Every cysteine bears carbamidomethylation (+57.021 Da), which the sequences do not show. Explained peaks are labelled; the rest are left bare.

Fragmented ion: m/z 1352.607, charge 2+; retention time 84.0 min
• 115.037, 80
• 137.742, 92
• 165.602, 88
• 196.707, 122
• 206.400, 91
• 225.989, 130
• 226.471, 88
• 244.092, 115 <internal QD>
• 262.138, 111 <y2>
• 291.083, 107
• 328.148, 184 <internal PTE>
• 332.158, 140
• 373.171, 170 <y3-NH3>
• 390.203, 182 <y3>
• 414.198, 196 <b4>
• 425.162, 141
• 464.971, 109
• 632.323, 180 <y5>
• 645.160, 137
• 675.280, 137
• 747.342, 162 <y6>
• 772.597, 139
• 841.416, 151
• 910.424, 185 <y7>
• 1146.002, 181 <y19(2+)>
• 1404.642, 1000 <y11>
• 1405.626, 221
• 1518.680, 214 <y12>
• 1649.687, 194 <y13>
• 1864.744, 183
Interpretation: VAQDPTEVTNMNPYSFYDELQDK
How sure: 0.90
Modifications: none
Elemental formula: C118H174N28O43S
Calculated mass: 2703.2010 Da
Bonds covered: 9 of 22
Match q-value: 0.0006
Protein's organism: Drosophila melanogaster
Neutral mass: 2703.199 Da

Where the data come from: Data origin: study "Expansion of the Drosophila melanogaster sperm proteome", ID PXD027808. Taxonomy: Drosophila melanogaster. Sample conditions: strain: w1118; material: sperm from seminal vesicles; time: 7 days old; medium: cornmeal medium. Digestion enzyme: trypsin. Note that the instrument was Q Exactive.